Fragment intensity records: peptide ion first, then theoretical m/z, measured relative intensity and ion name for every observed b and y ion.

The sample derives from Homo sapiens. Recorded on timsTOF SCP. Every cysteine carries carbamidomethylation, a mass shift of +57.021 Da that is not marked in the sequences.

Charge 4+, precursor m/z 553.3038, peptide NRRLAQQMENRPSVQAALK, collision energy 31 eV
	{260.197, 0.83} y2
	{271.151, 0.43} b2
	{331.234, 0.23} y3
	{402.271, 1.00} y4
	{407.245, 0.53} y8++
	{434.249, 0.83} b7++
	{485.296, 0.18} y9++
	{499.769, 0.45} b8++
	{542.317, 0.33} y10++
	{564.291, 0.23} b9++
	{611.374, 0.36} b5
	{736.388, 0.89} y13++
	{739.432, 0.44} b6
	{747.889, 0.53} b12++
	{867.491, 0.53} b7
	{940.487, 0.43} b16++
	{970.528, 0.49} y17++

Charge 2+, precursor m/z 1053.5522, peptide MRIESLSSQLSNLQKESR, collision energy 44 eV
	{262.151, 1.00} y2
	{288.149, 0.43} b2
	{519.289, 0.19} y4
	{817.424, 0.09} b7
	{874.474, 0.38} y7

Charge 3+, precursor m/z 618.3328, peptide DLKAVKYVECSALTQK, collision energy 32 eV
	{357.213, 0.63} b3
	{376.219, 0.85} y3
	{404.205, 0.83} y7++
	{409.742, 0.73} b7++
	{428.250, 1.00} b4
	{459.276, 0.94} b8++
	{489.303, 0.21} y4
	{518.261, 0.78} y9++
	{527.319, 0.48} b5
	{560.340, 0.26} y5
	{603.813, 0.77} b10++
	{647.329, 0.10} b11++
	{647.372, 0.50} y6
	{655.414, 0.84} b6
	{663.840, 0.34} y11++
	{713.374, 0.81} y12++
	{739.390, 0.10} b13++
	{748.893, 0.69} y13++
	{807.403, 0.52} y7
	{812.940, 0.96} y14++
	{818.477, 0.39} b7
	{917.545, 0.35} b8
	{936.445, 0.58} y8
	{1035.514, 0.52} y9
	{1198.577, 0.10} y10

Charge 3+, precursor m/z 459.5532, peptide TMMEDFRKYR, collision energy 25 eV
	{233.095, 0.25} b2
	{338.182, 0.21} y2
	{385.227, 0.38} y5++
	{442.741, 0.52} y6++
	{466.277, 0.37} y3
	{493.179, 0.14} b4
	{507.262, 0.43} y7++
	{572.782, 0.77} y8++
	{638.302, 1.00} y9++
	{769.447, 0.23} y5

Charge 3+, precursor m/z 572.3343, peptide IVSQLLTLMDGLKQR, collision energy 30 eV
	{303.178, 1.00} y2
	{431.272, 0.93} y3
	{716.405, 0.59} y6
	{751.922, 0.87} y13++
	{847.445, 0.68} y7
	{960.530, 0.93} y8
	{1061.577, 0.59} y9

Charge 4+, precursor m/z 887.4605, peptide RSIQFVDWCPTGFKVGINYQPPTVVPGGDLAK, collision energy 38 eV
	{218.150, 0.12} y2
	{316.679, 0.28} b5++
	{329.182, 0.52} y7++
	{331.234, 0.30} y3
	{357.224, 0.46} b3
	{366.214, 0.48} b6++
	{423.727, 0.61} b7++
	{428.250, 0.65} y9++
	{446.261, 0.33} y4
	{485.283, 0.91} b4
	{503.282, 0.64} y5
	{516.767, 0.35} b8++
	{527.301, 0.40} y11++
	{560.304, 0.56} y6
	{575.827, 1.00} y12++
	{596.782, 0.59} b9++
	{632.352, 0.46} b5
	{639.856, 0.15} y13++
	{657.357, 0.41} y7
	{721.388, 0.12} y14++
	{731.420, 0.28} b6
	{756.425, 0.43} y8
	{797.877, 0.44} b13++
	{834.951, 0.28} y16++
	{846.447, 0.45} b7
	{855.493, 0.40} y9
	{861.925, 0.30} b14++
	{911.459, 0.29} b15++
	{939.970, 0.25} b16++
	{956.541, 0.15} y10
	{996.512, 0.30} b17++
	{1032.526, 0.34} b8
	{1053.533, 0.20} b18++
	{1053.594, 0.06} y11
	{1135.065, 0.24} b19++
	{1150.647, 0.12} y12
	{1192.557, 0.07} b9
	{1199.094, 0.43} b20++

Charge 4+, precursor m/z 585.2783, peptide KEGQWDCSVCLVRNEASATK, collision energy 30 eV
	{372.669, 0.96} b6++
	{406.230, 0.58} y4
	{443.225, 0.49} b4
	{477.267, 0.38} y5
	{488.265, 0.72} y9++
	{496.201, 0.74} b8++
	{544.807, 0.41} y10++
	{624.822, 0.58} y11++
	{629.304, 0.29} b5
	{674.356, 0.65} y12++
	{717.872, 1.00} y13++
	{744.331, 0.75} b6
	{797.887, 0.48} y14++
	{876.453, 0.34} y8
	{975.522, 0.49} y9
	{991.394, 0.50} b8

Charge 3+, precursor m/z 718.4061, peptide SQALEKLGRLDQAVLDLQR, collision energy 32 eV
	{216.098, 0.44} b2
	{287.135, 0.44} b3
	{400.219, 0.07} b4
	{416.262, 0.48} y3
	{492.285, 0.25} b9++
	{529.262, 0.23} b5
	{531.289, 0.26} y4
	{606.341, 0.47} b11++
	{644.373, 0.38} y5
	{670.370, 0.39} b12++
	{692.389, 0.30} y12++
	{705.889, 0.35} b13++
	{743.441, 0.29} y6
	{748.931, 1.00} y13++
	{755.423, 0.36} b14++
	{812.978, 0.19} y14++
	{814.478, 0.10} y7
	{877.500, 0.29} y15++
	{934.042, 0.62} y16++
	{942.537, 0.29} y8
	{969.560, 0.28} y17++
	{983.563, 0.26} b9

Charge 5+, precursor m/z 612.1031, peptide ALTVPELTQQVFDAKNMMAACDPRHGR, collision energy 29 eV
	{286.176, 0.43} b3
	{311.680, 1.00} y5++
	{385.245, 0.59} b4
	{484.728, 0.68} y8++
	{520.246, 0.36} y9++
	{585.766, 0.61} y10++
	{622.353, 0.23} y5
	{708.308, 0.36} y12++
	{772.356, 0.38} y13++

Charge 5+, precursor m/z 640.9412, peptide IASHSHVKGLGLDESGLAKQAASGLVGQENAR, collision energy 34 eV
	{387.199, 0.52} y7++
	{409.219, 0.10} b4
	{489.242, 0.44} y4
	{496.251, 0.23} b5
	{551.286, 0.32} y11++
	{600.846, 0.22} b12++
	{617.300, 0.11} y5
	{674.322, 1.00} y6
	{722.881, 0.20} b14++
	{732.379, 0.22} b7
	{766.397, 0.26} b15++
	{773.390, 0.19} y7
	{794.908, 0.33} b16++
	{851.450, 0.18} b17++
	{886.968, 0.23} b18++
	{1087.601, 0.13} b11

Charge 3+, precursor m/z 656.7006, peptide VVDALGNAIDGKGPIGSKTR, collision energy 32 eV
	{314.171, 0.38} b3
	{385.208, 1.00} b4
	{408.240, 0.51} y8++
	{500.799, 0.72} y10++
	{555.314, 0.53} b6
	{650.373, 0.72} y13++
	{735.905, 0.71} y15++
	{815.473, 0.43} y8
	{827.965, 0.99} y17++
	{885.479, 0.46} y18++
	{935.013, 0.43} y19++
	{1000.590, 0.39} y10